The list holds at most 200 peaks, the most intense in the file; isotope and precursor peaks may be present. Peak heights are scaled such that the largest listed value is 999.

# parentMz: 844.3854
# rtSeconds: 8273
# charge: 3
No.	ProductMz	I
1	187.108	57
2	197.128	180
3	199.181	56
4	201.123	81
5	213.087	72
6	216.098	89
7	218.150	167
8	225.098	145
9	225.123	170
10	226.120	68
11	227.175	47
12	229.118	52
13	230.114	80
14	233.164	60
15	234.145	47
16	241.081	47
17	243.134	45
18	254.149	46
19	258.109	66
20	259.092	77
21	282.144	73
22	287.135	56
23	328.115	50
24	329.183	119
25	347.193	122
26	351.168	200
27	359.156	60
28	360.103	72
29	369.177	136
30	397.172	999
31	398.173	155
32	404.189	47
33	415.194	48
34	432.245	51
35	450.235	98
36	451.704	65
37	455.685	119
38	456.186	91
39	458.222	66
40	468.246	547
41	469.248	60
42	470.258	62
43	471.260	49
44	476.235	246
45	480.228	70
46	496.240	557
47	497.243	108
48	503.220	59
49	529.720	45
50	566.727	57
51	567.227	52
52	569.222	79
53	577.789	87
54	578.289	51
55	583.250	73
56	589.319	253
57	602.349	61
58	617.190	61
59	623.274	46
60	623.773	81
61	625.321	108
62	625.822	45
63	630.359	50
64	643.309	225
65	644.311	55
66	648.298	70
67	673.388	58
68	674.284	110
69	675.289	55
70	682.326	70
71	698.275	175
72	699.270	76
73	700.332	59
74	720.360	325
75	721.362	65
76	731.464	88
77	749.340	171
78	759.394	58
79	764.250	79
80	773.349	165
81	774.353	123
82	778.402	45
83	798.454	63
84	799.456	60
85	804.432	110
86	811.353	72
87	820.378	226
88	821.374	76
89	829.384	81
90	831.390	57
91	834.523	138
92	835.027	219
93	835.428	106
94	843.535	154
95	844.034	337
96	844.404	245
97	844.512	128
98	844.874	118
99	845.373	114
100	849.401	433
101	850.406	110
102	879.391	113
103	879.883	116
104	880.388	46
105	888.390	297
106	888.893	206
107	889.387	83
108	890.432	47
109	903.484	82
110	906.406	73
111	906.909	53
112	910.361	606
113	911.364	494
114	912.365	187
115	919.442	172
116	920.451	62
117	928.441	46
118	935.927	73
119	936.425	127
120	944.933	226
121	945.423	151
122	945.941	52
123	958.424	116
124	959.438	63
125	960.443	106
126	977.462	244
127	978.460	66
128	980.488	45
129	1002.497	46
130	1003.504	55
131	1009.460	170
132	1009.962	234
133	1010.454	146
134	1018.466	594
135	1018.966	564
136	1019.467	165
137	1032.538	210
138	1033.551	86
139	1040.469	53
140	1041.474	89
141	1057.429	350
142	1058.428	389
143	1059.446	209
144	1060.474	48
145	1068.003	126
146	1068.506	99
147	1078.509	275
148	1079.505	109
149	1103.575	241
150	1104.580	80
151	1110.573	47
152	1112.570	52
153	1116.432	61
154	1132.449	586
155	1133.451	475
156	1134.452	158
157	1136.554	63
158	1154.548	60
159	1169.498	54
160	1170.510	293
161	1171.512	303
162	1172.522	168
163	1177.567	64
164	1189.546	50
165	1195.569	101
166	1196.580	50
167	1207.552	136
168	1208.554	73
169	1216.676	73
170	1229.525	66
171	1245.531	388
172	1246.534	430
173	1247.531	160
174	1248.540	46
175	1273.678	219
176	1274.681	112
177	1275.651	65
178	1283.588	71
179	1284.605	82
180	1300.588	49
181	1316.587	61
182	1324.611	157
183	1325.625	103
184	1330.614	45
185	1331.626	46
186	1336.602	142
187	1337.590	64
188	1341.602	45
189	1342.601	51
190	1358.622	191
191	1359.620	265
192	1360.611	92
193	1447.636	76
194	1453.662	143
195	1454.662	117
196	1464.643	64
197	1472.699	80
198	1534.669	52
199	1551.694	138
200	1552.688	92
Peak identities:
- a2, 197.13
- y2-NH3, 201.12
- int SQ, 216.10
- y2, 218.15
- int SH, 225.10
- b2, 225.12
- int TQ, 230.11
- int EE-H2O, 241.08
- int LE, 243.13
- a3, 254.15
- int QE, 258.11
- int EE, 259.09
- b3, 282.14
- y3-H2O, 329.18
- y3, 347.19
- int ETQ, 359.16
- a4, 369.18
- b4, 397.17
- b4 13C, 398.17
- y4-H2O, 458.22
- a5, 468.25
- a5 13C, 469.25
- y4, 476.24
- y8-H2O^2, 480.23
- b5, 496.24
- b5 13C, 497.24
- int EMLE, 503.22
- y5, 589.32
- b6, 643.31
- b6 13C, 644.31
- y6, 720.36
- y6 13C, 721.36
- y7-H2O, 831.39
- y7, 849.40
- y7 13C, 850.41
- y15-H2O^2, 879.39
- y15^2, 888.39
- y15^2 13C, 888.89
- y15^2 13C2, 889.39
- b16^2, 906.41
- b16^2 13C, 906.91
- y16-H2O^2, 935.93
- y16-NH3^2, 936.43
- y16^2, 944.93
- y8-NH3, 960.44
- y8, 977.46
- y8 13C, 978.46
- b9, 980.49
- y17-H2O^2, 1009.46
- y17-NH3^2, 1009.96
- y17-NH3^2 13C, 1010.45
- y17^2, 1018.47
- y17^2 13C, 1018.97
- y17^2 13C2, 1019.47
- y18^2, 1068.00
- y18^2 13C, 1068.51
- y9, 1078.51
- y9 13C, 1079.51
- b11-H2O, 1177.57
- y10-H2O, 1189.55
- b11, 1195.57
- b11 13C, 1196.58
- y10, 1207.55
- y10 13C, 1208.55
- b12, 1324.61
- b12 13C, 1325.63
- y11, 1336.60
- y12-NH3, 1447.64
- b13, 1453.66
- b13 13C, 1454.66
- y12, 1464.64
- y13-NH3, 1534.67
- y13, 1551.69
- y13 13C, 1552.69
Matches:
1. (-17.03)-QIGDVFISHSQEETQEMLEEAK: fairly high
Precursor error: -7.5 ppm

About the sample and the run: Sample origin: Homo sapiens. Conditions of this sample: run type: fraction series; material: cell lysate tryptic digest; method: 2D SCX-RP UHPLC-MS/MS, long gradients; fraction: SCX 10 mM salt step. The experiment used HCD for fragmentation.